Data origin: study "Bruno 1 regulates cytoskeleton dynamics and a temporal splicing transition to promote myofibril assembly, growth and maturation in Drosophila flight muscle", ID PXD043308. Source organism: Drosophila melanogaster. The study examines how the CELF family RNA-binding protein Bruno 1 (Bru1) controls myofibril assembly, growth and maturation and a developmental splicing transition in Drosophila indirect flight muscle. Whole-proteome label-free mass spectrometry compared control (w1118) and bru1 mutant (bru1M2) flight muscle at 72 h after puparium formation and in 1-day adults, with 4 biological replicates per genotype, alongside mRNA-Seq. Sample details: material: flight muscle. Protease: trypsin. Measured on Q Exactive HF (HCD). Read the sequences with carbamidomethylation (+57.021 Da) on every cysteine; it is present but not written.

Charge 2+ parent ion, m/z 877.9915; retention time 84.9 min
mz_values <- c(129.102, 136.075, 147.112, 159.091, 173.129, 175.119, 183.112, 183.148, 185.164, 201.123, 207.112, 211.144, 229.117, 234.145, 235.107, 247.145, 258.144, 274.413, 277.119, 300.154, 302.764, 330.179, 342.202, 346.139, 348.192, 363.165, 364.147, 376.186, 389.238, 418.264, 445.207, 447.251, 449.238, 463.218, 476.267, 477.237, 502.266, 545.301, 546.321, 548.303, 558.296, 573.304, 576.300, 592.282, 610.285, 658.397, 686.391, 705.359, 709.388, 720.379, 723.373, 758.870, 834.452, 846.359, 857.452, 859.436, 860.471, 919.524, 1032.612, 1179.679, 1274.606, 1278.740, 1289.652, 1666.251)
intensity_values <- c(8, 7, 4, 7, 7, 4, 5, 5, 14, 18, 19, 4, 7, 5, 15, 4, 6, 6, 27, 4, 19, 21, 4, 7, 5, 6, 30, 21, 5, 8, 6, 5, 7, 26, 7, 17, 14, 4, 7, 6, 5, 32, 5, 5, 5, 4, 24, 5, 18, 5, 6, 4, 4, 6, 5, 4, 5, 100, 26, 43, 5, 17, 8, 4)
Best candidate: ISFEVFLPIYQAISK
Match confidence: firm
Mods: none; Molecular formula: C86H131N17O22; Calculated mass: 1753.9655 Da; Error: +1.7 ppm; Intensity explained: 78%; Backbone bonds with an ion: 11 of 14; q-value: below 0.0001; From protein: Myosin-2 essential light chain (Mlc-c, P54357); Position in protein: 61-75; Species: Drosophila melanogaster; Precursor neutral mass: 1753.968 Da
What each peak is: 147.112: y1+ +K, 234.145: y2+ +S, 418.264: y4+ +AI, 546.321: y5+ +Q, 709.388: y6+ +Y, 919.524: y8+ +PI, 1032.612: y9+ +L, 1179.679: y10+ +F, 1278.740: y11+ +V, 201.123: b2+ +IS, 348.192: b3+ +F, 477.237: b4+ +E, 576.300: b5+ +V, 723.373: b6+ +F, 129.102: y1-H2O+, 183.112: b2-H2O+, 330.179: b3-H2O+, 558.296: b5-H2O+, 705.359: b6-H2O+, 173.129: a2+, 449.238: a4+, 183.148: internal-LP-CO, 207.112: internal-SF-CO, 211.144: internal-LP, 229.117: internal-EV, 235.107: internal-SF, 247.145: internal-VF, 277.119: internal-FE, 346.139: internal-SFE-H2O, 363.165: internal-YQA, 364.147: internal-SFE, 376.186: internal-FEV, 463.218: internal-SFEV, 502.266: internal-PIYQ, 573.304: internal-PIYQA, 686.391: internal-PIYQAI, 136.075: Imm-Y